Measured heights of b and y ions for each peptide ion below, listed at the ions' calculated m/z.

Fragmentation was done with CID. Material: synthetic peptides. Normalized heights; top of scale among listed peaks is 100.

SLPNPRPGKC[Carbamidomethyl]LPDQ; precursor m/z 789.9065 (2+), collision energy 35
> 359.156, 10.0 "y3"
> 472.240, 2.0 "y4"
> 584.301, 7.0 "y10^2"
> 632.271, 1.0 "y5"
> 665.373, 7.0 "b6"
> 689.848, 100.0 "y12^2"
> 716.872, 34.0 "b13^2"
> 746.390, 2.0 "y13^2"
> 914.440, 7.0 "y8"
> 947.542, 4.0 "b9"
> 1107.573, 1.0 "b10"
> 1167.594, 9.0 "y10"
> 1220.657, 18.0 "b11"
> 1281.637, 2.0 "y11"
> 1378.690, 4.0 "y12"

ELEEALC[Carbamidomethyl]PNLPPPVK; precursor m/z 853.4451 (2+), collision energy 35
> 343.234, 6.0 "y3"
> 372.177, 3.0 "b3"
> 440.287, 14.0 "y4"
> 501.219, 2.0 "b4"
> 537.340, 100.0 "y5"
> 572.256, 12.0 "b5"
> 603.339, 4.0 "y11^2"
> 650.424, 8.0 "y6"
> 667.860, 18.0 "y12^2"
> 685.340, 33.0 "b6"
> 732.382, 13.0 "y13^2"
> 764.466, 7.0 "y7"
> 845.371, 15.0 "b7"
> 861.519, 90.0 "y8"
> 942.424, 1.0 "b8"
> 1021.550, 93.0 "y9"
> 1056.467, 5.0 "b9"
> 1134.634, 35.0 "y10"
> 1169.551, 71.0 "b10"
> 1205.671, 12.0 "y11"
> 1266.604, 8.0 "b11"
> 1334.714, 5.0 "y12"
> 1363.656, 6.0 "b12"
> 1559.777, 11.0 "b14"

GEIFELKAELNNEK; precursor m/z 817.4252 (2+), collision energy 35
> 276.155, 3.0 "y2"
> 300.155, 12.0 "b3"
> 390.198, 24.0 "y3"
> 409.226, 1.0 "b7^2"
> 444.745, 5.0 "b8^2"
> 447.224, 7.0 "b4"
> 473.254, 2.0 "y8^2"
> 504.241, 26.0 "y4"
> 529.796, 12.0 "y9^2"
> 576.266, 22.0 "b5"
> 594.317, 7.0 "y10^2"
> 617.325, 59.0 "y5"
> 667.851, 62.0 "y11^2"
> 679.851, 4.0 "b12^2"
> 689.350, 30.0 "b6"
> 724.393, 96.0 "y12^2"
> 744.372, 11.0 "b13^2"
> 746.368, 51.0 "y6"
> 788.914, 13.0 "y13^2"
> 888.483, 31.0 "b8"
> 945.500, 100.0 "y8"
> 1017.525, 33.0 "b9"
> 1058.584, 78.0 "y9"
> 1130.609, 21.0 "b10"
> 1187.627, 35.0 "y10"
> 1244.652, 7.0 "b11"
> 1334.695, 21.0 "y11"
> 1358.695, 7.0 "b12"
> 1447.779, 2.0 "y12"
> 1487.738, 11.0 "b13"

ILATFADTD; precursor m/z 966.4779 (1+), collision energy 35
> 350.119, 2.0 "y3"
> 421.157, 2.0 "y4"
> 546.329, 31.0 "b5"
> 568.225, 28.0 "y5"
> 617.366, 38.0 "b6"
> 669.273, 50.0 "y6"
> 732.393, 95.0 "b7"
> 740.310, 29.0 "y7"
> 833.440, 100.0 "b8"
> 853.394, 9.0 "y8"

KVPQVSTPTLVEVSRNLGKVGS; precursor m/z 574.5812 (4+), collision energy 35
> 228.171, 3.0 "b2"
> 276.679, 3.0 "b5^2"
> 320.195, 9.1 "b6^2"
> 325.223, 3.0 "b3"
> 339.533, 3.0 "y10^3"
> 370.719, 6.1 "b7^2"
> 415.746, 24.2 "y8^2"
> 447.256, 30.3 "y5"
> 453.282, 15.1 "b4"
> 459.262, 21.2 "y9^2"
> 469.769, 6.1 "b9^2"
> 486.947, 3.0 "y14^3"
> 508.796, 27.3 "y10^2"
> 519.298, 100.0 "y15^3"
> 526.311, 24.2 "b10^2"
> 541.314, 18.2 "b15^3"
> 552.350, 15.1 "b5"
> 552.981, 21.2 "y16^3"
> 560.340, 72.7 "y6"
> 579.328, 6.1 "b16^3"
> 617.023, 30.3 "b17^3"
> 622.852, 69.7 "y12^2"
> 639.382, 9.1 "b6"
> 640.366, 18.2 "b12^2"
> 657.701, 3.0 "y19^3"
> 674.383, 15.1 "y7"
> 678.728, 12.1 "b19^3"
> 679.394, 12.1 "y13^2"
> 689.901, 27.3 "b13^2"
> 711.751, 9.1 "b20^3"
> 729.917, 21.2 "y14^2"
> 730.758, 15.1 "b21^3"
> 733.417, 9.1 "b14^2"
> 740.430, 33.3 "b7"
> 778.444, 87.9 "y15^2"
> 811.467, 9.1 "b15^2"
> 828.968, 15.1 "y16^2"
> 868.489, 24.2 "b16^2"
> 872.484, 12.1 "y17^2"
> 1051.615, 6.1 "b10"

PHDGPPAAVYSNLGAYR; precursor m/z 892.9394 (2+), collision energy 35
> 338.182, 20.4 "y2"
> 350.146, 16.3 "b3"
> 407.167, 14.3 "b4"
> 409.219, 4.1 "y3"
> 466.241, 17.3 "y4"
> 503.243, 2.0 "b10^2"
> 504.220, 12.2 "b5"
> 546.759, 1.0 "b11^2"
> 557.288, 2.0 "y10^2"
> 579.325, 8.2 "y5"
> 641.333, 3.1 "y12^2"
> 672.310, 17.3 "b7"
> 689.859, 28.6 "y13^2"
> 693.368, 7.1 "y6"
> 718.370, 10.2 "y14^2"
> 743.347, 21.4 "b8"
> 775.884, 5.1 "y15^2"
> 780.400, 28.6 "y7"
> 805.884, 5.1 "b16^2"
> 842.416, 35.7 "b9"
> 844.413, 86.7 "y16^2"
> 943.463, 69.4 "y8"
> 1005.479, 12.2 "b10"
> 1042.532, 40.8 "y9"
> 1092.511, 1.0 "b11"
> 1113.569, 47.9 "y10"
> 1184.606, 9.2 "y11"
> 1206.554, 6.1 "b12"
> 1281.659, 30.6 "y12"
> 1319.638, 14.3 "b13"
> 1376.659, 3.1 "b14"
> 1378.711, 62.3 "y13"
> 1435.733, 100.0 "y14"
> 1447.696, 2.0 "b15"
> 1550.760, 89.8 "y15"
> 1610.760, 7.1 "b16"

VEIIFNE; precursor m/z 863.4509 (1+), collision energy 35
> 262.103, 11.0 "y2"
> 342.202, 34.0 "b3"
> 409.172, 38.0 "y3"
> 455.286, 44.0 "b4"
> 522.256, 39.0 "y4"
> 602.355, 100.0 "b5"
> 635.340, 34.0 "y5"
> 716.398, 76.0 "b6"
> 764.383, 3.0 "y6"

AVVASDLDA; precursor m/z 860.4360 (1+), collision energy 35
> 270.181, 1.0 "b3"
> 341.218, 4.0 "b4"
> 428.250, 4.0 "b5"
> 520.225, 6.0 "y5"
> 543.277, 18.0 "b6"
> 591.262, 16.0 "y6"
> 656.361, 75.0 "b7"
> 690.330, 18.0 "y7"
> 771.388, 100.0 "b8"

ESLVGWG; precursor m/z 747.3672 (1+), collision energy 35
> 262.119, 2.0 "y2"
> 319.140, 4.0 "y3"
> 330.166, 7.0 "b3"
> 418.208, 11.0 "y4"
> 429.234, 21.0 "b4"
> 486.256, 12.0 "b5"
> 531.293, 5.0 "y5"
> 618.325, 2.0 "y6"
> 672.335, 100.0 "b6"